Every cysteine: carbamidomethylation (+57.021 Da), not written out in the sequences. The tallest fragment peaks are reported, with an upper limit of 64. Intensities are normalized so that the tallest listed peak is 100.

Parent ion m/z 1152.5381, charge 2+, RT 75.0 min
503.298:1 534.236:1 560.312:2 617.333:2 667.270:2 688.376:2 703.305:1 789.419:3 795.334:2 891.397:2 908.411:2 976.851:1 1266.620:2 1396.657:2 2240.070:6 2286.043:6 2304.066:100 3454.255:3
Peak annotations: 503.30 y4, 534.24 b5-H2O, 560.31 y5, 617.33 y6, 667.27 b6, 688.38 y7, 789.42 y8, 795.33 b8, 908.41 b9, 1396.66 y13, 2304.07 parent
Rank 1: M[Oxidation]GVFTDAGLMFQSNTAGGTNIR [strong, 90%]
Modifications: oxidation on M1
Formula: C97H154N28O33S2
Intensity explained: 85%
Precursor neutral mass: 2303.062 Da
Order not shown by the fragments: M1-D6, A7-G8, M10-N14, T19-R22

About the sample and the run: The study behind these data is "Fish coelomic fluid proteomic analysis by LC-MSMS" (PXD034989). Proteins were proteolysed with trypsin. The measurements were made on timsTOF Pro.